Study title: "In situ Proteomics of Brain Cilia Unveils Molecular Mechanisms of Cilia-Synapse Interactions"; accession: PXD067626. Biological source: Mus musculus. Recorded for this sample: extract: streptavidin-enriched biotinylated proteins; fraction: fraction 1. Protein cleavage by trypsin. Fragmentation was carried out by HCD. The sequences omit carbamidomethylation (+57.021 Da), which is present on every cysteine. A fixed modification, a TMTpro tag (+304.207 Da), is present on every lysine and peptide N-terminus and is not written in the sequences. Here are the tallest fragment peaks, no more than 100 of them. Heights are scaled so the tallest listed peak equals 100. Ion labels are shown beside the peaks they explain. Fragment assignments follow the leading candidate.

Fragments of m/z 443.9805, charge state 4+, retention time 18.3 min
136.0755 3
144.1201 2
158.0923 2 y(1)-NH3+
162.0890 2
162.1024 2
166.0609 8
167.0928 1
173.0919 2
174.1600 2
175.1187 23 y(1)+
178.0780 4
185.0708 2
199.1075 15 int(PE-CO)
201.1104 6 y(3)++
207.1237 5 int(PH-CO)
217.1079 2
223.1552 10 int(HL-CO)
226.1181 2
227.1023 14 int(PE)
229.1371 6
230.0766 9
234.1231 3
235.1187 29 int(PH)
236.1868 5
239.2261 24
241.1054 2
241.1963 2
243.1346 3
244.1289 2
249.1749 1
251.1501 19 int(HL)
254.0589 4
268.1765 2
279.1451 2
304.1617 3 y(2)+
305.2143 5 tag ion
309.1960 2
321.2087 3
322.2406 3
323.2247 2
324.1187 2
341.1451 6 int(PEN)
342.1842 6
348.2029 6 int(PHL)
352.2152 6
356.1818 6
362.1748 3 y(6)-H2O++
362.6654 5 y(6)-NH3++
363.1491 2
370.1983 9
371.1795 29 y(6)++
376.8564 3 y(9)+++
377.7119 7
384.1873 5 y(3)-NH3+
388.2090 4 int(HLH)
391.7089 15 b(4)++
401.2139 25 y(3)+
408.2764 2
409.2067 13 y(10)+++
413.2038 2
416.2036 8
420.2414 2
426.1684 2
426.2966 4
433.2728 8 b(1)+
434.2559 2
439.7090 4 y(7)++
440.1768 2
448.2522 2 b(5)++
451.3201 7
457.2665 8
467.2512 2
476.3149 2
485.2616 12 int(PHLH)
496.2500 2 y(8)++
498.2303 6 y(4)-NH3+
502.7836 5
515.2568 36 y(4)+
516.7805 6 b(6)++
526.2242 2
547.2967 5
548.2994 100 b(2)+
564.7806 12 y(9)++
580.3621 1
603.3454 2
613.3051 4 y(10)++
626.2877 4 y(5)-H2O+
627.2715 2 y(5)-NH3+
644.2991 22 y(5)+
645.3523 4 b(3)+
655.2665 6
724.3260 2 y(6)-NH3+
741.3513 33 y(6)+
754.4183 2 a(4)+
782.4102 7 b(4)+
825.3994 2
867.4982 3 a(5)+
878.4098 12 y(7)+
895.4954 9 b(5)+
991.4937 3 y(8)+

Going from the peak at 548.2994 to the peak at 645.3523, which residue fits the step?
The peaks are 97.0529 apart, matching proline (P) with residue mass 97.0528.

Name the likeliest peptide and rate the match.
QDPHLHPENPER (99%)

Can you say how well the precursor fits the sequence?
The expected m/z is 443.9804, making the error +0.1 ppm.